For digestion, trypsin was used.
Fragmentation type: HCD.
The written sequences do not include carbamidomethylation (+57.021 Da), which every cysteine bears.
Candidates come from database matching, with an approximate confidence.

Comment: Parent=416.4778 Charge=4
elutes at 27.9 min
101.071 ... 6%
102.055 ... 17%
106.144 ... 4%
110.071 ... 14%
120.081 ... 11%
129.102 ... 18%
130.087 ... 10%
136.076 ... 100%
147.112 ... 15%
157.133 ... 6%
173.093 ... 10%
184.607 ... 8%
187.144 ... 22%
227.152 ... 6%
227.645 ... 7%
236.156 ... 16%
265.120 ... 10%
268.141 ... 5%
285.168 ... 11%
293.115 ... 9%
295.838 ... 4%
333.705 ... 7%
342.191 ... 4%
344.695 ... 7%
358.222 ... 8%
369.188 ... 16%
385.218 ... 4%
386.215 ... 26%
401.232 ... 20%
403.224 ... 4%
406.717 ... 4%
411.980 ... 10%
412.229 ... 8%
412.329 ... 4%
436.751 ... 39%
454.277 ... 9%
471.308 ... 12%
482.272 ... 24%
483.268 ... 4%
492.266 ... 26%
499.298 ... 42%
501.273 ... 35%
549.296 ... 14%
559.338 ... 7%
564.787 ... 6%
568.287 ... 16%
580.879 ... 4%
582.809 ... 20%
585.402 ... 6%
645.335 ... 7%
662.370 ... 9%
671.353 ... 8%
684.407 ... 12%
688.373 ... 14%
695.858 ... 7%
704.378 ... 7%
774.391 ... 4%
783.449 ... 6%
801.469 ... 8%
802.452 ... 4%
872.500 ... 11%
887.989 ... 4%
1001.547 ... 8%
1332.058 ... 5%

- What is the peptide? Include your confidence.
  QRTLYEALERQQK - 0.99

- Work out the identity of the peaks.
  Imm-Y: 136.076
b4: 499.298
y7++: 436.751
y8++: 501.273
b3: 386.215
y8-H2O++: 492.266
b4-NH3: 482.272
y9++: 582.809
y6++: 401.232
y1-H2O: 129.102
Imm-E: 102.055
b3-NH3: 369.188
y1: 147.112
y5: 688.373
a4: 471.308
y7: 872.500
b2: 285.168
y1-NH3: 130.087
precursor-H2O++++: 411.980
int(YE-CO): 265.120
int(YE): 293.115
b5: 662.370
precursor-NH3++++: 412.229
y8: 1001.547
a3: 358.222
y6: 801.469
y5-NH3: 671.353
b3-H2O++: 184.607
b5-NH3: 645.335
y4: 559.338
y5++: 344.695
a1: 101.071
y6-H2O: 783.449
b2-NH3: 268.141
y3-H2O: 385.218
y3: 403.224
b6-NH3: 774.391

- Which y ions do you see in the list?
  y1, y3, y4, y5, y6, y7, y8 and y9.